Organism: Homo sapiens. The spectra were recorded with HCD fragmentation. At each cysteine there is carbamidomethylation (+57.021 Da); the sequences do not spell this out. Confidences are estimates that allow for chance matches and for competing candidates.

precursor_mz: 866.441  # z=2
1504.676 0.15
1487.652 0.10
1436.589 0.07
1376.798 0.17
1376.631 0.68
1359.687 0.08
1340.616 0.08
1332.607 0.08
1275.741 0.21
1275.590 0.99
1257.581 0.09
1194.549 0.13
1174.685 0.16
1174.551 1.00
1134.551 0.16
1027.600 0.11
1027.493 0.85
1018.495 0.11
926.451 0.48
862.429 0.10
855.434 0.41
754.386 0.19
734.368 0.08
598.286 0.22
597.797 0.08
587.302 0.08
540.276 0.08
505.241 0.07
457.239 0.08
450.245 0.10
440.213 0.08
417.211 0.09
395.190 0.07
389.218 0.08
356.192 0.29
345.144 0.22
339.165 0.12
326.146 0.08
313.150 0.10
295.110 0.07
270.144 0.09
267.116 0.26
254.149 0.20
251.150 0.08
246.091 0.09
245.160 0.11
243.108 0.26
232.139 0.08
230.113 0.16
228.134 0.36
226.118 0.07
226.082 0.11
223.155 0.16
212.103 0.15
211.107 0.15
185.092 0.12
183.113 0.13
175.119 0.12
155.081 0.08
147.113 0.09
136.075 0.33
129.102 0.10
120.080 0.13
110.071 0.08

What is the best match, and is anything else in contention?
LNQTTFTATRPGVYY (prob. 0.99)

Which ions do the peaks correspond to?
* 120.080 = imm. F
* 136.075 = imm. Y
* 211.107 = b2-NH3
* 228.134 = b2
* 254.149 = int(PGV)
* 339.165 = b3-NH3
* 345.144 = y2
* 356.192 = b3
* 417.211 = int(PGVY)
* 440.213 = b4-NH3
* 457.239 = b4
* 540.276 = b5-H2O
* 598.286 = y5
* 754.386 = y6
* 855.434 = y7